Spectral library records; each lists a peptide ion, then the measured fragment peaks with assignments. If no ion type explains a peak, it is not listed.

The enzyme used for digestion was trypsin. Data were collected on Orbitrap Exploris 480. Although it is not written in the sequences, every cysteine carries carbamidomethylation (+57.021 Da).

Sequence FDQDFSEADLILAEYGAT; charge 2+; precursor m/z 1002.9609
120.07 15 y1
120.08 43 F immonium
136.08 66 Y immonium
173.09 21 y2-18
185.13 26 int LA
191.10 10 y2
201.09 25 int EA
216.10 9 int DQ-28
221.09 29 int YG
227.18 14 int LI
230.11 37 y3-18
235.11 14 a2
244.09 24 int DQ
263.10 17 b2
292.13 32 int YGA
314.17 23 int LAE
332.12 12 int DFS-18
350.13 16 int DFS
359.12 15 int DQD
374.14 8 b3-17
391.16 22 b3
393.18 21 y4-18
411.19 28 y4
413.24 9 int ADLI
421.17 20 int AEYG
506.19 36 b4
593.26 12 y6-18
653.26 18 b5
706.34 9 y7-18
722.27 11 b6-18
869.33 10 b7
940.36 15 b8
1038.38 10 b9-17
1055.39 73 b9
1150.47 36 b10-18
1168.48 98 b10
1263.55 22 b11-18
1281.56 100 b11
How sure: very strong

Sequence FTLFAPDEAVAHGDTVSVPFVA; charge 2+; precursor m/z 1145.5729
120.08 12 F immonium
189.12 9 y2
217.13 46 int PF-28
219.15 4 int FV-28
231.11 13 b2-18
245.13 100 int PF
247.15 7 int FV
249.12 8 b2
261.16 4 int LF
336.19 5 y3
344.20 77 b3-18
362.21 14 b3
413.17 4 int APDE
415.23 11 y4-18
433.24 81 y4
481.28 8 a4
509.28 4 b4
552.32 7 a5
562.30 9 b5-18
580.31 5 b5
583.27 5 int PDEAVA
920.45 5 b18-18^2+
1271.64 5 a12
1299.63 16 b12
1471.69 5 b14
1572.74 5 b15
1671.80 13 b16
1710.83 7 y17
1740.82 19 b17-18
1758.83 16 b17
1829.92 5 a18
1830.91 9 a18 13C
1839.89 34 b18-18
1857.90 29 b18
How sure: very strong

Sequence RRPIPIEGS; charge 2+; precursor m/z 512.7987
502.25 2 y5
506.32 5 b4-17
523.35 1 b4
603.37 3 b5-17
620.40 2 b5
705.49 5 a6
716.46 3 b6-17
733.48 3 b6
834.53 4 a7
845.50 3 b7-17
862.52 10 b7
919.55 3 b8
1024.59 100 precursor
How sure: very strong

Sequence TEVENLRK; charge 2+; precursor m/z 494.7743
129.10 8 y1-18
130.09 4 y1-17
147.11 6 y1
201.12 4 int EV-28
203.10 33 a2
213.09 2 b2-18
229.12 2 int EV
231.10 33 b2
303.21 2 y2
330.17 2 b3
343.16 1 int VEN
416.30 3 y3
513.32 3 y4-17
530.34 18 y4
641.37 5 y5-18
642.36 5 y5-17
659.38 51 y5
740.44 1 y6-18
741.43 5 y6-17
758.45 100 y6
842.43 2 b7
869.48 14 y7-18
887.49 16 y7
988.54 17 precursor
How sure: very strong